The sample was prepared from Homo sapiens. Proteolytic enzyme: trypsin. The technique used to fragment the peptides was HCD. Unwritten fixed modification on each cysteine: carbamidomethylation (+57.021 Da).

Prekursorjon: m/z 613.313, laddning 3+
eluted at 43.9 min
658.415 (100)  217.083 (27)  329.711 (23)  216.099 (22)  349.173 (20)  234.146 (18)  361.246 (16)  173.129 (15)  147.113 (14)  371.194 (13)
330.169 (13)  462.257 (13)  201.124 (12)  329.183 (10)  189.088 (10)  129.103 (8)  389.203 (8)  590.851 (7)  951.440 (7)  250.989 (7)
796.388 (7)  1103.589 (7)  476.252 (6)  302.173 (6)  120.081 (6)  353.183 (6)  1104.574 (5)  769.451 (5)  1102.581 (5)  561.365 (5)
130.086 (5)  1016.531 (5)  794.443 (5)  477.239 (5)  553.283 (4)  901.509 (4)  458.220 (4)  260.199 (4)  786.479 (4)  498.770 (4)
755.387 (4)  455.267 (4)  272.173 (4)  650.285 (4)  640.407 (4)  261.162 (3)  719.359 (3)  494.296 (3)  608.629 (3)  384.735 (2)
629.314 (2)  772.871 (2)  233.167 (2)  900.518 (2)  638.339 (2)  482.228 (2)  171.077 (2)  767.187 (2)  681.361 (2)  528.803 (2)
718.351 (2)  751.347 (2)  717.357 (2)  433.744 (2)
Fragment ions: {"immonium F": 120.08, "y_1-H2O": 129.10, "y_1-NH3": 130.09, "y_1": 147.11, "internal ST-H2O": 171.08, "internal TV-CO": 173.13, "internal ST": 189.09, "internal TV": 201.12, "b_2": 216.10, "internal IF-CO": 233.17, "y_2": 260.20, "internal IF": 261.16, "internal TVT": 302.17, "b_3": 329.18, "y_6++": 329.71, "y_3": 361.25, "y_7-H2O++": 384.74, "b_4": 476.25, "y_5": 561.37, "y_6-H2O": 640.41, "y_6": 658.42, "b_7-H2O": 717.36, "y_7-NH3": 769.45, "y_7": 786.48, "y_8": 901.51, "y_9": 1016.53}
Possible peptides:
#1 SQIFSTASDN[+0.9840]QPTVTIK - likely
#2 SQ[+0.9840]IFSTASDNQPTVTIK - long shot
The site of the modification is ambiguous.
Protein match: Endoplasmic reticulum chaperone BiP (HSPA5, P11021)
Organism: Homo sapiens